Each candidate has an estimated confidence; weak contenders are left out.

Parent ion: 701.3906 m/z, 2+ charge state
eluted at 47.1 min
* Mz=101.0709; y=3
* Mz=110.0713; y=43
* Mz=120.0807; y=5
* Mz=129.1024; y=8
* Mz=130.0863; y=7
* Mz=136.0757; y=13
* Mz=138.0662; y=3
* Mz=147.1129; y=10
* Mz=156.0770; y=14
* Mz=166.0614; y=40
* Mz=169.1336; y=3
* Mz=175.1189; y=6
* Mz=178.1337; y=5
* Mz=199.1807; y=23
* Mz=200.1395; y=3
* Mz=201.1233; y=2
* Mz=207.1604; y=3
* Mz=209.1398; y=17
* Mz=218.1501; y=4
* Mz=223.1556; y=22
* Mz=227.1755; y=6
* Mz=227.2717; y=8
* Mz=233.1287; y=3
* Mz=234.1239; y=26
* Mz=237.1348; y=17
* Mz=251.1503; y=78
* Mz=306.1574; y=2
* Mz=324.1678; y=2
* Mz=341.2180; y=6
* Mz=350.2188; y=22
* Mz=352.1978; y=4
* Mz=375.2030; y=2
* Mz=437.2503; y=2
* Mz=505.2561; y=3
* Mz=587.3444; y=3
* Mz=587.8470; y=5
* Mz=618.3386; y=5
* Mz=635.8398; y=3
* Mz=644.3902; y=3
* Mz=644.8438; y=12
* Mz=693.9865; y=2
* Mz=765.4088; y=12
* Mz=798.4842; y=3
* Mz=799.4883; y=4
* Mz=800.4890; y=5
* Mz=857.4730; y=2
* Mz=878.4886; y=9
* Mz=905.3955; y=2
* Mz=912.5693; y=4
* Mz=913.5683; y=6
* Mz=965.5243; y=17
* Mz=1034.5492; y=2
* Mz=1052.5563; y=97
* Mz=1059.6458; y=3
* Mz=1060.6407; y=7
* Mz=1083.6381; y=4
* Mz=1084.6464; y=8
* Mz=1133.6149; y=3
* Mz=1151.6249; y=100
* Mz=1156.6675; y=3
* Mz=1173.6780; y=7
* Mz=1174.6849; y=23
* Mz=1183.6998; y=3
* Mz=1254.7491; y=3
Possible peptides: {"IHVSSLFLQAMR": "firm"}
Mass error: +4.9 ppm
Cleavages seen: 10 of 11
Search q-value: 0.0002
Termini: one end was not made by the enzyme
Assigned peaks:
* Mz=101.0709; y=3; label=imm Q
* Mz=110.0713; y=43; label=imm H
* Mz=120.0807; y=5; label=imm F
* Mz=129.1024; y=8; label=unassigned
* Mz=130.0863; y=7; label=unassigned
* Mz=136.0757; y=13; label=unassigned
* Mz=138.0662; y=3; label=unassigned
* Mz=147.1129; y=10; label=unassigned
* Mz=156.0770; y=14; label=unassigned
* Mz=166.0614; y=40; label=unassigned
* Mz=169.1336; y=3; label=unassigned
* Mz=175.1189; y=6; label=y1
* Mz=178.1337; y=5; label=unassigned
* Mz=199.1807; y=23; label=unassigned
* Mz=200.1395; y=3; label=unassigned
* Mz=201.1233; y=2; label=int SL
* Mz=207.1604; y=3; label=unassigned
* Mz=209.1398; y=17; label=int HV-CO
* Mz=218.1501; y=4; label=unassigned
* Mz=223.1556; y=22; label=a2
* Mz=227.1755; y=6; label=unassigned
* Mz=227.2717; y=8; label=unassigned
* Mz=233.1287; y=3; label=unassigned
* Mz=234.1239; y=26; label=unassigned
* Mz=237.1348; y=17; label=int HV
* Mz=251.1503; y=78; label=b2
* Mz=306.1574; y=2; label=y2
* Mz=324.1678; y=2; label=int HVS
* Mz=341.2180; y=6; label=unassigned
* Mz=350.2188; y=22; label=b3
* Mz=352.1978; y=4; label=unassigned
* Mz=375.2030; y=2; label=unassigned
* Mz=437.2503; y=2; label=b4
* Mz=505.2561; y=3; label=y4
* Mz=587.3444; y=3; label=unassigned
* Mz=587.8470; y=5; label=unassigned
* Mz=618.3386; y=5; label=y5
* Mz=635.8398; y=3; label=y11-H2O++
* Mz=644.3902; y=3; label=unassigned
* Mz=644.8438; y=12; label=y11++
* Mz=693.9865; y=2; label=unassigned
* Mz=765.4088; y=12; label=y6
* Mz=798.4842; y=3; label=unassigned
* Mz=799.4883; y=4; label=unassigned
* Mz=800.4890; y=5; label=unassigned
* Mz=857.4730; y=2; label=unassigned
* Mz=878.4886; y=9; label=y7
* Mz=905.3955; y=2; label=unassigned
* Mz=912.5693; y=4; label=unassigned
* Mz=913.5683; y=6; label=unassigned
* Mz=965.5243; y=17; label=y8
* Mz=1034.5492; y=2; label=y9-H2O
* Mz=1052.5563; y=97; label=y9
* Mz=1059.6458; y=3; label=unassigned
* Mz=1060.6407; y=7; label=unassigned
* Mz=1083.6381; y=4; label=unassigned
* Mz=1084.6464; y=8; label=unassigned
* Mz=1133.6149; y=3; label=y10-H2O
* Mz=1151.6249; y=100; label=y10
* Mz=1156.6675; y=3; label=unassigned
* Mz=1173.6780; y=7; label=unassigned
* Mz=1174.6849; y=23; label=unassigned
* Mz=1183.6998; y=3; label=unassigned
* Mz=1254.7491; y=3; label=unassigned

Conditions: The sample was digested using trypsin. How were the ions fragmented? By HCD.